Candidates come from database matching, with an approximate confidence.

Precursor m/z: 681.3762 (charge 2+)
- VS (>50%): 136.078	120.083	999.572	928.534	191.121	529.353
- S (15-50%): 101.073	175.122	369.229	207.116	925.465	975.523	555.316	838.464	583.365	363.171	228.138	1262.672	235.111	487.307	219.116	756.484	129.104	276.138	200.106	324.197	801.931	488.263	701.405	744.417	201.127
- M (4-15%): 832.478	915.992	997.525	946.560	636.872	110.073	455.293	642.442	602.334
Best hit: YAQAGDNIGALLR
Certainty: very strong
PTMs: none; Formula: C59H96N18O19; Theoretical neutral mass: 1360.7099 Da; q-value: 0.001; Measured neutral mass: 1360.738 Da; Specificity: one end was not made by the enzyme; Residues whose order the peaks leave open: Y1-A2, G5-D6, G9-L12
Assignments: 101.07 is imm(Q); 136.08 is imm(Y); 175.12 is y(1); 200.11 is int AQ; 207.12 is a(2); 228.14 is int NI; 235.11 is b(2); 363.17 is b(3); 529.35 is y(5); 555.32 is y(11)-H2O(2+); 642.44 is y(6); 756.48 is y(7); 928.53 is y(9); 999.57 is y(10)

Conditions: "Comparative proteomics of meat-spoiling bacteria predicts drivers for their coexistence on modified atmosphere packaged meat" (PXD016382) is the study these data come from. Recorded for this sample: material: bacterial cells; medium: meat simulation medium; time: exponential growth phase. The sample was digested using trypsin. Instrument and fragmentation method: Q Exactive HF-X, HCD.